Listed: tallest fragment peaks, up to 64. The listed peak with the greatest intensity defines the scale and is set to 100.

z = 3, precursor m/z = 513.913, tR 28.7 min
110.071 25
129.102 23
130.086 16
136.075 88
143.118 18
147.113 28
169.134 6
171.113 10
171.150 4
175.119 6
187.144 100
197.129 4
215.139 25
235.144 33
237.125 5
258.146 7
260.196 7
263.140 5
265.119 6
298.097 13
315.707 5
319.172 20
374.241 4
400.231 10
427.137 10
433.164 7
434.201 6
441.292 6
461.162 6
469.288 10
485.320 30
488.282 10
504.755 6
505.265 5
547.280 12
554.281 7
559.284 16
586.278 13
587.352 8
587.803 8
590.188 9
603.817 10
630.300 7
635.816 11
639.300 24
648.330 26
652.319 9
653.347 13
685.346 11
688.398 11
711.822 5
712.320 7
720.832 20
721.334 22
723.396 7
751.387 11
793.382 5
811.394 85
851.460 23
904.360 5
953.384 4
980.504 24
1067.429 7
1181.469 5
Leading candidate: VYCGHEYTVNNLK (0.99)
Modified residues: none; Calculated monoisotopic mass: 1538.7188 Da; Backbone bonds with an ion: 11 of 12; Source protein: Hydroxyacylglutathione hydrolase, mitochondrial (Hagh, Q99KB8); Position in protein: 218-230; Neutral mass: 1538.717 Da
Annotation:
110.071 25 H immonium
129.102 23 y1-H2O
130.086 16 y1-NH3
136.075 88 Y immonium
143.118 18 ?
147.113 28 y1
169.134 6 ?
171.113 10 ?
171.150 4 ?
175.119 6 ?
187.144 100 ?
197.129 4 ?
215.139 25 ?
235.144 33 a2
237.125 5 ?
258.146 7 ?
260.196 7 y2
263.140 5 b2
265.119 6 ?
298.097 13 internal CGH
315.707 5 ?
319.172 20 ?
374.241 4 y3
400.231 10 ?
427.137 10 internal CGHE
433.164 7 ?
434.201 6 ?
441.292 6 ?
461.162 6 internal YCGH
469.288 10 ?
485.320 30 ?
488.282 10 y4
504.755 6 ?
505.265 5 ?
547.280 12 ?
554.281 7 ?
559.284 16 y9^2
586.278 13 ?
587.352 8 y5
587.803 8 ?
590.188 9 ?
603.817 10 ?
630.300 7 y11-H2O^2
635.816 11 ?
639.300 24 y11^2
648.330 26 ?
652.319 9 ?
653.347 13 ?
685.346 11 ?
688.398 11 y6
711.822 5 y12-H2O^2
712.320 7 y12-NH3^2
720.832 20 y12^2
721.334 22 y12^2+i
723.396 7 ?
751.387 11 ?
793.382 5 ?
811.394 85 ?
851.460 23 y7
904.360 5 ?
953.384 4 b8
980.504 24 y8
1067.429 7 ?
1181.469 5 ?

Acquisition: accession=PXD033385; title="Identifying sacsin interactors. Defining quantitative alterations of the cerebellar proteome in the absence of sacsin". The study covers Homo sapiens and Mus musculus. Sample details: strain: C57BL/6; material: cerebellum; genotype: wild type; extract: whole tissue lysate (8 M urea); method: Orbitrap Exploris 480. Proteolysis was carried out with trypsin. Fragmentation: HCD.